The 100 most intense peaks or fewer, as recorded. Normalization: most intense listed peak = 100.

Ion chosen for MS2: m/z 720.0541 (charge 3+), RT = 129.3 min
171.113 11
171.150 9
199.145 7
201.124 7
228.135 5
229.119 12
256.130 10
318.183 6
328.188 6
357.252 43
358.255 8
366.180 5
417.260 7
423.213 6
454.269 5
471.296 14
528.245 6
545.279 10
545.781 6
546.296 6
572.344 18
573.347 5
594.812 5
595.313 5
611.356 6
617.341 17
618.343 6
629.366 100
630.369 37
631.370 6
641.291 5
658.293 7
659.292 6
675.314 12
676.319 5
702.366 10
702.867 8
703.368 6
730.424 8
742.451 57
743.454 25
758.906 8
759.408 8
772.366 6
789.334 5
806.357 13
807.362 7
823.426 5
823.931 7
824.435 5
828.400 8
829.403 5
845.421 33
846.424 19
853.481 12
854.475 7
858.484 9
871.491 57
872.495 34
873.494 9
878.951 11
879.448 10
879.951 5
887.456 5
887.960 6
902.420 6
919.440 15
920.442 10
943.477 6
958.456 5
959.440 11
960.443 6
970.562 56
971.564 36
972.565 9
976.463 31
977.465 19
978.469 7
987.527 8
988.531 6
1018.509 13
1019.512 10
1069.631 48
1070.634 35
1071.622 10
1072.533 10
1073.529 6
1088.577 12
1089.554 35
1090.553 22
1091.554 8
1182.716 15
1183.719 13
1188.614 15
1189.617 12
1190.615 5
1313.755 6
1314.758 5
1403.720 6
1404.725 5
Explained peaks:
mz,ion
357.252,y3 +PLK
471.296,y4 +N
572.344,y5 +T
629.366,y6 +G
742.451,y7 +L
871.491,y8 +E
970.562,y9 +V
1069.631,y10 +V
1182.716,y11 +I
1313.755,y12 +M
171.113,b2 +AV
318.183,b3 +F
845.421,b8
976.463,b9 +M
1089.554,b10 +I
1188.614,b11 +V
454.269,y4-NH3
611.356,y6-H2O
853.481,y8-H2O
828.400,b8-NH3
958.456,b9-H2O
959.440,b9-NH3
171.150,int. VV-CO
199.145,int. VV
201.124,int. VE-CO
228.135,int. LN
229.119,int. VE
328.188,int. VVE
358.255,y3 M+1
573.347,y5 M+1
630.369,y6 M+1
631.370,y6 M+2
743.454,y7 M+1
829.403,b8-NH3 M+1
846.424,b8 M+1
872.495,y8 M+1
873.494,y8 M+2
960.443,b9-NH3 M+1
971.564,y9 M+1
972.565,y9 M+2
977.465,b9 M+1
978.469,b9 M+2
1070.634,y10 M+1
1090.553,b10 M+1
1091.554,b10 M+2
1183.719,y11 M+1
1189.617,b11 M+1
1190.615,b11 M+2
1314.758,y12 M+1
Matches: {"AVFN[+0.9840]GLNQMIVVELGTNPLK": "highly likely"}
Elemental formula: C97H160N24O29S
Intensity explained: 71%
Bond coverage: 12 of 19
Stretches of unproven order: A1-V2, N4-Q8, P18-K20

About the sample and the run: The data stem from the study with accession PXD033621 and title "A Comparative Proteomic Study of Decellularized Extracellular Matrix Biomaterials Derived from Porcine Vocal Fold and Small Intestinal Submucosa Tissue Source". Origin (species): Sus scrofa. The proteins were cleaved with trypsin. The mass spectrometer used for acquisition was Orbitrap Fusion.